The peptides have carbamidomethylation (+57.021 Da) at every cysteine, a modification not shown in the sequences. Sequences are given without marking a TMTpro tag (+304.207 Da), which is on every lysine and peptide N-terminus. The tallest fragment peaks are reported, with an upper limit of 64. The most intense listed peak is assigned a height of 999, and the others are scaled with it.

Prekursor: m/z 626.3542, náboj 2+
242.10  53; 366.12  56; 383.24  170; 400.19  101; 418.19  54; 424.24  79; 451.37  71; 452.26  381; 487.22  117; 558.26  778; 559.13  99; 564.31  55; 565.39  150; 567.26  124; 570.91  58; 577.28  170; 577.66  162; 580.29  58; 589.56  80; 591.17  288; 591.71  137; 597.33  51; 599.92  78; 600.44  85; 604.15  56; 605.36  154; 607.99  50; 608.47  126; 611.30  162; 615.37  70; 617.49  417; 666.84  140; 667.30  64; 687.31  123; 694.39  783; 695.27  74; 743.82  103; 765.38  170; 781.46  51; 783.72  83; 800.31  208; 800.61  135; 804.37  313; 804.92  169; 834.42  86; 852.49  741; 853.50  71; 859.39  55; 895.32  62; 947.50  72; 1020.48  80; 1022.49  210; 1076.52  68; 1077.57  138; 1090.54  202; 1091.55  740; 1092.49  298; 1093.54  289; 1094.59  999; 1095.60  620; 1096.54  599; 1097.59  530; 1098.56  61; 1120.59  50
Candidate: FLEASPQR
Confidence: 99%
Modified residues: only the fixed ones; Share of listed intensity explained: 35%; Bond coverage: 6 of 7; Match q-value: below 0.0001; Protein match: Polyphosphate kinase (ppk, A0A291QBH5); Residues: 277-284; Measured neutral mass: 1250.694 Da; Order taken from the database: P6-Q7
Peak labels: 694.39 = b(3), 558.26 = y(5), 852.49 = b(5), 617.49 = p-H2O 2+, 452.26 = b(1), 800.31 = y(7), 765.38 = b(4), 565.39 = b(2), 1077.57 = b(7), 687.31 = y(6), 487.22 = y(4), 400.19 = y(3), 559.13 = y(5) isotope, 834.42 = b(5)-H2O, 424.24 = a(1), 695.27 = b(3) isotope, 853.50 = b(5) isotope

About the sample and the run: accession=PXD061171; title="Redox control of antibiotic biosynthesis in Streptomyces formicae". Sample species: Streptomyces formicae. The sample: material: whole-cell biomass; medium: SFM agar; time: 5 days growth. Digest: trypsin. The spectra come from Orbitrap Eclipse, and fragmentation was by CID. The fragment scans are low resolution (about ±0.5 m/z).